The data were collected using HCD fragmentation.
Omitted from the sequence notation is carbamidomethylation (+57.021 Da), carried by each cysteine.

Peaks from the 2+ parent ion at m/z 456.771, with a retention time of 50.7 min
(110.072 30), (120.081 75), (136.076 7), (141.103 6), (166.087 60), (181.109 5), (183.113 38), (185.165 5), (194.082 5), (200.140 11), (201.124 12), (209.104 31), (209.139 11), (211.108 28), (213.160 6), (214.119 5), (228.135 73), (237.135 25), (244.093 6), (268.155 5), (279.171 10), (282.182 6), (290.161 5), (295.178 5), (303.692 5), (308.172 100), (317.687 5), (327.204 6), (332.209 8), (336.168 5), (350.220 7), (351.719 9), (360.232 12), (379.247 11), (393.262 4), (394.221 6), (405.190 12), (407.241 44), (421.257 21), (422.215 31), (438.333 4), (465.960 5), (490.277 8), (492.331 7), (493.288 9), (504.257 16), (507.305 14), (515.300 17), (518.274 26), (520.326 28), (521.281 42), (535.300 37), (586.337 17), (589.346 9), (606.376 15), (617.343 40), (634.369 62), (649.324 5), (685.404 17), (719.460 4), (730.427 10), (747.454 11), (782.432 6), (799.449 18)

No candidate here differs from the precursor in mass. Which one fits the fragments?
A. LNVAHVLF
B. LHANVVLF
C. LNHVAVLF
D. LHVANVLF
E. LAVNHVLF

It is A, LNVAHVLF. Per candidate, the matched b and y ions number 13 for A, 8 for B, 10 for C, 10 for D and 9 for E.

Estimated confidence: very strong, 99%
Annotated peaks:
110.072,immonium H
120.081,immonium F
166.087,y1
181.109,int(AH-CO)
185.165,int(VL-CO)
200.140,a2
209.104,int(AH)
209.139,int(HV-CO)
211.108,b2-NH3
213.160,int(VL)
214.119,int(NV)
228.135,b2
237.135,int(HV)
268.155,b5++
279.171,y2
308.172,int(VAH)
317.687,b6++
327.204,b3
350.220,int(HVL)
360.232,y3-H2O
407.241,int(VAHV)
421.257,int(AHVL)
422.215,int(NVAH)
507.305,a5
515.300,y4
518.274,b5-NH3
535.300,b5
586.337,y5
606.376,a6
617.343,b6-NH3
634.369,b6
685.404,y6
719.460,a7
730.427,b7-NH3
747.454,b7
799.449,y7